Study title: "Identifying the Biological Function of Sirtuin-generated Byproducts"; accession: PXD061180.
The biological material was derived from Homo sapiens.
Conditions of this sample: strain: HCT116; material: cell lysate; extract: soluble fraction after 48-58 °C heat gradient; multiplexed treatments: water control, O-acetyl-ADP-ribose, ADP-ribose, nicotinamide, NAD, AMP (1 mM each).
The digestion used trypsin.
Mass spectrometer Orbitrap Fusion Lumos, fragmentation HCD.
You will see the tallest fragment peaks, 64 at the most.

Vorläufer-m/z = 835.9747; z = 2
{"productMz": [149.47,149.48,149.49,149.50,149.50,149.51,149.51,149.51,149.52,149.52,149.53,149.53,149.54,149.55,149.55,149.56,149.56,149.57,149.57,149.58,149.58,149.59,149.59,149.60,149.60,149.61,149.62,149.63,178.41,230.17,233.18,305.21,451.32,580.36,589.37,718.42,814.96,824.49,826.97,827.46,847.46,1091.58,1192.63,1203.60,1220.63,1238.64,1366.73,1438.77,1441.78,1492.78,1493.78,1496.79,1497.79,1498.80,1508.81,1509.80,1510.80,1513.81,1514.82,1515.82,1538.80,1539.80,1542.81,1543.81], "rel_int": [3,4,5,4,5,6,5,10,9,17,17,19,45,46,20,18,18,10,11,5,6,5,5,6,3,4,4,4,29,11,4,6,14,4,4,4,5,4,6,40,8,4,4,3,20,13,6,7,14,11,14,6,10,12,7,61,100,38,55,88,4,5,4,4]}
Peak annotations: 451.32 -> y1 +K[+304.2071]; 580.36 -> y2 +E; 824.49 -> y4 +ML; 589.37 -> b2 +[+304.2071]-QR; 718.42 -> b3 +E; 847.46 -> b4 +E; 1091.58 -> b6 +ML; 1220.63 -> b7 +E; 1203.60 -> b7-NH3; 1192.63 -> a7; 826.97 -> parent-H2O++; 827.46 -> parent-NH3++; 305.21 -> whole tag
Shortlist:
* [+304.2071]-QREEMLEK[+304.2071] (90%)
PTMs: a TMTpro tag on the N-terminus and a TMTpro tag on K8
Chemical formula: C59[13C]14H125N15[15N]4O22S
Calculated mass: 1669.9318 Da
Explained intensity: 13%
Organism: Homo sapiens
Precursor neutral mass: 1669.935 Da
Residues whose order the peaks leave open: Q1-R2, M5-L6